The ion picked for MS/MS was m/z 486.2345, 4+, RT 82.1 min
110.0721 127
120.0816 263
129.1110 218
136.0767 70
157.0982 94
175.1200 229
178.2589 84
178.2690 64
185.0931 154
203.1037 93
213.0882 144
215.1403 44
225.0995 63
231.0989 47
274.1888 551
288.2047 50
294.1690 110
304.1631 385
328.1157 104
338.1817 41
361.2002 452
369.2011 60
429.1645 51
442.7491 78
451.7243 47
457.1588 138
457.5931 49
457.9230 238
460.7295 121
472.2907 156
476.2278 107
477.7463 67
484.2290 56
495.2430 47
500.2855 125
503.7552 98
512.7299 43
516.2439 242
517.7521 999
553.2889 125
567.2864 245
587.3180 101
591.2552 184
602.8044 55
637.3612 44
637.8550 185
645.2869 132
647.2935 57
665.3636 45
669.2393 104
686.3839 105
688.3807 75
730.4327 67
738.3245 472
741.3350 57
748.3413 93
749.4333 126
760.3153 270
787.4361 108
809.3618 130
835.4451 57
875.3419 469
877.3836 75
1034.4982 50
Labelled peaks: 175.12 (y1 +R), 361.20 (y2 +W), 476.23 (y3 +D), 591.26 (y4 +D), 738.32 (y5 +F), 809.36 (y6 +A), 294.17 (b2 +HR), 338.18 (b5++ +PHF), 460.73 (b8++ +STG), 1034.50 (b9 +N), 517.75 (b9++), 567.29 (b10++ +V), 602.80 (b11++ +A), 451.72 (b8-H2O++), 110.07 (immonium H), 120.08 (immonium F)
Peptide candidates:
1. HRPHFSTGNVAFDDWR, probability 99%
Formula: C87H120N28O24; Monoisotopic mass: 1940.9030 Da; Matched intensity: 38%; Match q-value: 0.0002

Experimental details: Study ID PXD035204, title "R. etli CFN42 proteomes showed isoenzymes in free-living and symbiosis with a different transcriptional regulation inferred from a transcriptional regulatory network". This sample is of Rhizobium etli CFN 42 origin. Sample conditions: strain: CFN42; material: bacteroids from root nodules; setting: symbiosis with Phaseolus vulgaris; time: 18 days post-inoculation. Digest: trypsin. Fragment spectra were generated by HCD and measured on LTQ.